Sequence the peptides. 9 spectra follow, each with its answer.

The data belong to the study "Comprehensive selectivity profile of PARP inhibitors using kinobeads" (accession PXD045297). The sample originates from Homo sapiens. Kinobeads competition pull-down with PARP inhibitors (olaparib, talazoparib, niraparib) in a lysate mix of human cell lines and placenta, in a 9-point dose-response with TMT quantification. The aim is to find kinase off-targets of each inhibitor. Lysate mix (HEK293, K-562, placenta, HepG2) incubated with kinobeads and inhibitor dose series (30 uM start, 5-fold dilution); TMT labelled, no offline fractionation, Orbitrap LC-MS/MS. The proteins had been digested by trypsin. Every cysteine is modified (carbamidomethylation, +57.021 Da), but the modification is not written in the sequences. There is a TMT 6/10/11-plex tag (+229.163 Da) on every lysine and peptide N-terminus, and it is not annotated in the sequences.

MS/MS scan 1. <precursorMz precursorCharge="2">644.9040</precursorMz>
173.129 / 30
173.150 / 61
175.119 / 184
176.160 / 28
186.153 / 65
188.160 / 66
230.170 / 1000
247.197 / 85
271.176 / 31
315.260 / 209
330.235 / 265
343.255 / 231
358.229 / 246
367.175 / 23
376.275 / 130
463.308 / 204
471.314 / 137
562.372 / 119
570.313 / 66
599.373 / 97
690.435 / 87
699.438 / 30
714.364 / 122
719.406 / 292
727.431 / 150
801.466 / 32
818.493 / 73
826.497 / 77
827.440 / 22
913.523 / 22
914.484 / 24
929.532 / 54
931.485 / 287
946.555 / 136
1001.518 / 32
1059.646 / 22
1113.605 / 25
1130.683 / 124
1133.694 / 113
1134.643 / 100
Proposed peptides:
1. IQQQVSK (prob. 0.99)
Mass error: +1.4 ppm; Share of listed intensity explained: 55%; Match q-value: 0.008; From protein: Inositol polyphosphate multikinase (IPMK, Q8NFU5)
Assignments:
230.170 intact tag
315.260 a1
343.255 b1
376.275 y1
463.308 y2
471.314 b2
562.372 y3
599.373 b3
690.435 y4
699.438 a4
727.431 b4
801.466 y5-NH3
818.493 y5
826.497 b5
913.523 b6
929.532 y6-NH3
946.555 y6

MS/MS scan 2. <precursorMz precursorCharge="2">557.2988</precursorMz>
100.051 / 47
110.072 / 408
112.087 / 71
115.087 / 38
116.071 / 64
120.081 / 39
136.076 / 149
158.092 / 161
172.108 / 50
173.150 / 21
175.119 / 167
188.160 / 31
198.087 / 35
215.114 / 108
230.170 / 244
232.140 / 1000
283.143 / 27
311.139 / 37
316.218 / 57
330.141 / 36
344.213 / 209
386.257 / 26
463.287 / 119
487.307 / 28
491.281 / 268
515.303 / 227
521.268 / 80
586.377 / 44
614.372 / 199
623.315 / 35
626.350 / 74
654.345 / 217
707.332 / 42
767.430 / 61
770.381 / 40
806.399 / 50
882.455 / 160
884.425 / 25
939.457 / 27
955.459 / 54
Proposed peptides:
1. NFYLDGR (prob. 0.98)
Mass error: +1.2 ppm; Share of listed intensity explained: 69%; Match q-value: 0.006; From protein: Insulin receptor (INSR, P06213)
Assignments:
112.087 immonium R-NH3
120.081 immonium F
136.076 immonium Y
158.092 y1-NH3
175.119 y1
215.114 y2-NH3
230.170 intact tag
232.140 y2
283.143 FY-CO internal
311.139 FY internal
316.218 a1
330.141 y3-NH3
344.213 b1
463.287 a2
491.281 b2
623.315 y5
626.350 a3
654.345 b3
767.430 b4
770.381 y6
882.455 b5

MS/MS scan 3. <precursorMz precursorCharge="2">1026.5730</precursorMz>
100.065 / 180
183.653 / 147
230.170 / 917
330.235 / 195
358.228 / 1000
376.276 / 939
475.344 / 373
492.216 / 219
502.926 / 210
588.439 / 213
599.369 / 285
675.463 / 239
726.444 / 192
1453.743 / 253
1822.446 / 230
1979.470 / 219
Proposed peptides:
1. QIQGTETEFNSLVK (prob. 0.90)
Mass error: +0.5 ppm; Share of listed intensity explained: 72%; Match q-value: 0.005; From protein: eIF-2-alpha kinase GCN2 (EIF2AK4, Q9P2K8)
Assignments:
230.170 intact tag
330.235 a1
358.228 b1
376.276 y1
475.344 y2
588.439 y3
599.369 b3
675.463 y4

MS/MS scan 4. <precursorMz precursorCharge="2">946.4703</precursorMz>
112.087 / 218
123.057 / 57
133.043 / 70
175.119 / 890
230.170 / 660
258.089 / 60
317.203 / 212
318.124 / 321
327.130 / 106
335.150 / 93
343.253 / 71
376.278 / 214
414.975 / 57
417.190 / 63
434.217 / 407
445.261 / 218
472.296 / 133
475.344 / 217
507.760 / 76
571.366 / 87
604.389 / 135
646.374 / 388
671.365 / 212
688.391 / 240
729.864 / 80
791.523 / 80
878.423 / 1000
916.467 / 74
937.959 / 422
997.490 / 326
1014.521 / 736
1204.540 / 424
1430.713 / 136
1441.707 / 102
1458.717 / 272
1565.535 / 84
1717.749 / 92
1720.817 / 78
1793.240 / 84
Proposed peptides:
1. SQSRPNDIMAEVCR (prob. 0.99)
Mass error: +0.9 ppm; Share of listed intensity explained: 78%; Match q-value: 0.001; From protein: 5'-AMP-activated protein kinase catalytic subunit alpha-1 (PRKAA1, Q13131)
Assignments:
112.087 immonium R-NH3
133.043 immonium C(cam)
175.119 y1
230.170 intact tag
317.203 b1
318.124 y2-NH3
327.130 PND internal
335.150 y2
417.190 y3-NH3
434.217 y3
445.261 b2
507.760 b7++
671.365 b4-NH3
688.391 b4
729.864 b11++
878.423 y7
937.959 precursor-NH3++
997.490 b7-NH3
1014.521 b7
1204.540 y10
1441.707 b11-NH3
1458.717 b11

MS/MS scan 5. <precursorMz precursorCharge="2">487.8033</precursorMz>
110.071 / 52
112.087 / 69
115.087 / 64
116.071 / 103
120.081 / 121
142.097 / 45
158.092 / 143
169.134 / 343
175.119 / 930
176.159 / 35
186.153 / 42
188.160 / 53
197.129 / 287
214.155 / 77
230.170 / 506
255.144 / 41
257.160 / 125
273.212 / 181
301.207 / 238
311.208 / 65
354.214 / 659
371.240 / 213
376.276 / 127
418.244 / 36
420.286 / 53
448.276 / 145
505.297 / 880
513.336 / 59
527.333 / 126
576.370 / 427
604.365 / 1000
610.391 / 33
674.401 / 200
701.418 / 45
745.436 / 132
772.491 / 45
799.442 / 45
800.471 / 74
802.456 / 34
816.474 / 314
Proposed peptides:
1. AFGVPVR (prob. 0.99)
Mass error: +0.9 ppm; Share of listed intensity explained: 81%; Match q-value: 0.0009; From protein: Cyclin-dependent kinase 2 (CDK2, P24941)
Assignments:
112.087 immonium R-NH3
120.081 immonium F
158.092 y1-NH3
169.134 VP-CO internal
175.119 y1
197.129 VP internal
230.170 intact tag
257.160 y2-NH3
273.212 a1
301.207 b1
354.214 y3-NH3
371.240 y3
448.276 b2
505.297 b3
527.333 y5
576.370 a4
604.365 b4
674.401 y6
701.418 b5

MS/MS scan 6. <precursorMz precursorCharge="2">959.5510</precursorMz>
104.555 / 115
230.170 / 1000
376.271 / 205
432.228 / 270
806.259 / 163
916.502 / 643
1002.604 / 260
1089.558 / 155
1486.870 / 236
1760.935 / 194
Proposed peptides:
1. SDGGVKPQSNNK (prob. 0.90)
Mass error: -0.7 ppm; Share of listed intensity explained: 81%; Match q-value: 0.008; From protein: Isoform 9 of Calcium/calmodulin-dependent protein kinase type II subunit gamma (CAMK2G, Q13555-9)
Assignments:
230.170 intact tag
376.271 y1
432.228 b2
916.502 y6
1002.604 b6
1486.870 y10

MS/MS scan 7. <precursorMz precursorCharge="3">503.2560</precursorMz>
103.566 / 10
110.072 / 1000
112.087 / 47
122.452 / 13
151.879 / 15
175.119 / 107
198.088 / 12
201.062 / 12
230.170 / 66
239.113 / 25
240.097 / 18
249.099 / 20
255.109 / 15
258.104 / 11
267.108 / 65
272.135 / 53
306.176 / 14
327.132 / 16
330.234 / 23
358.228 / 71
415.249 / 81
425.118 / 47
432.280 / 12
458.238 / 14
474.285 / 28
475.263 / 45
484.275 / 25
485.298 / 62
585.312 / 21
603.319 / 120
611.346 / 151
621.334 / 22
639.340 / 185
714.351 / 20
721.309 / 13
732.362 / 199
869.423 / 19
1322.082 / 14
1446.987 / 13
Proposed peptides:
1. QGSHHEQSVNR (prob. 0.99)
Mass error: -1.9 ppm; Share of listed intensity explained: 89%; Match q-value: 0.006; From protein: Filaggrin (FLG, P20930)
Assignments:
110.072 immonium H
112.087 immonium R-NH3
175.119 y1
230.170 intact tag
239.113 HE-CO internal
249.099 HE-H2O internal
267.108 HE internal
272.135 y2-NH3
330.234 a1
358.228 b1
415.249 b2
458.238 y4-NH3
474.285 a3
475.263 y4
484.275 b3-H2O
585.312 y5-H2O
603.319 y5
611.346 a4
621.334 b4-H2O
639.340 b4
714.351 y6-H2O
732.362 y6
869.423 y7

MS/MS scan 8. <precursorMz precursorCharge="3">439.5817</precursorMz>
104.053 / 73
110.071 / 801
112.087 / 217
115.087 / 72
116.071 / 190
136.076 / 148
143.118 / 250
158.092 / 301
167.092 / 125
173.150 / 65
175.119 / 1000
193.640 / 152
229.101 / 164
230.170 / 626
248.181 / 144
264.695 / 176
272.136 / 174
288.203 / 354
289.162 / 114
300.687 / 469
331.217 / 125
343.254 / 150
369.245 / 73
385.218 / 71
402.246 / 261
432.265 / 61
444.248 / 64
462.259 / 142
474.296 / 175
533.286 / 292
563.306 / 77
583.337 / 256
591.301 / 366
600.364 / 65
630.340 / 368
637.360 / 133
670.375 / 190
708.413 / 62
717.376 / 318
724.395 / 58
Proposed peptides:
1. RVDSPMLNR (prob. 0.99)
Mass error: -0.1 ppm; Share of listed intensity explained: 57%; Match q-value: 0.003; From protein: Serine/threonine-protein kinase BRSK2 (BRSK2, Q8IWQ3)
Assignments:
104.053 immonium M
112.087 immonium R-NH3
158.092 y1-NH3
175.119 y1
193.640 b1++
229.101 PM internal
230.170 intact tag
272.136 y2-NH3
289.162 y2
300.687 b3++
385.218 y3-NH3
402.246 y3
533.286 y4
583.337 b3-NH3
600.364 b3
630.340 y5
670.375 b4-NH3
717.376 y6

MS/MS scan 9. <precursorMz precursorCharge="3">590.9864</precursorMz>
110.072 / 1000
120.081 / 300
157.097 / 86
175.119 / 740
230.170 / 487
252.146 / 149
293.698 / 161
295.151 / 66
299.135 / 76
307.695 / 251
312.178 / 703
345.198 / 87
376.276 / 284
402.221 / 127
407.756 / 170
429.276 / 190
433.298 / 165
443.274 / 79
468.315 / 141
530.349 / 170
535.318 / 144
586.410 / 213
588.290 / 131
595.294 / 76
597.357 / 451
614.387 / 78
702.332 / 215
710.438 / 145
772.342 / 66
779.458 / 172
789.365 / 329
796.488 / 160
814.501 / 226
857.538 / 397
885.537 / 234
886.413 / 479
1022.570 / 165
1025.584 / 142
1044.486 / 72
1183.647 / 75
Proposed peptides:
1. RVEISAPSNFEHR (prob. 0.99)
Mass error: -0.1 ppm; Share of listed intensity explained: 76%; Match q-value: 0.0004; From protein: Serine/threonine-protein kinase PAK 4 (PAK4, O96013)
Assignments:
110.072 immonium H
120.081 immonium F
175.119 y1
230.170 intact tag
295.151 y2-NH3
299.135 PSN internal
307.695 b3++
312.178 y2
407.756 b5++
443.274 b6++
468.315 b2-NH3
535.318 b8++
588.290 y4
597.357 b3-NH3
614.387 b3
702.332 y5
710.438 b4-NH3
772.342 y6-NH3
789.365 y6
796.488 b5-H2O
814.501 b5
857.538 a6
885.537 b6
886.413 y7
1044.486 y9